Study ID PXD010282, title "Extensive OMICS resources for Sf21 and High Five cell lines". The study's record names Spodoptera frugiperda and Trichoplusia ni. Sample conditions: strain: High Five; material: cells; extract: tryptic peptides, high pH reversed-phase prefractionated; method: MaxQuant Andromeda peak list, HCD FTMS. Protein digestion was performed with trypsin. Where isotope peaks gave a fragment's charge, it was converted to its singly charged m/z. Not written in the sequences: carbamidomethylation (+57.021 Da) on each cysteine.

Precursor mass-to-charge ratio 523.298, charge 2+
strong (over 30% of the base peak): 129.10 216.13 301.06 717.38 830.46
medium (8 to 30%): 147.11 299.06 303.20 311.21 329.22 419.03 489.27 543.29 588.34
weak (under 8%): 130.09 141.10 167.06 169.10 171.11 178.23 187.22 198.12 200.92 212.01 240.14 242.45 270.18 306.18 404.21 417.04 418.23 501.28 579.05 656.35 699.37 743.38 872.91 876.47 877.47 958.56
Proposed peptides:
1) SKLEVADGVK: 99%
Chemical formula: C45H80N12O16 | Calculated monoisotopic mass: 1044.5815 Da | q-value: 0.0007 | Stretches of unproven order: G8-V9
What each peak is: 830.46 y8; 129.10 y1-H2O; 717.38 y7; 216.13 b2; 588.34 y6; 303.20 y3; 147.11 y1; 311.21 b3-H2O; 489.27 y5; 329.22 b3; 198.12 b2-H2O; 958.56 y9; 418.23 y4; 699.37 y7-H2O; 171.11 int VA; 306.18 b6-NH3^2; 130.09 y1-NH3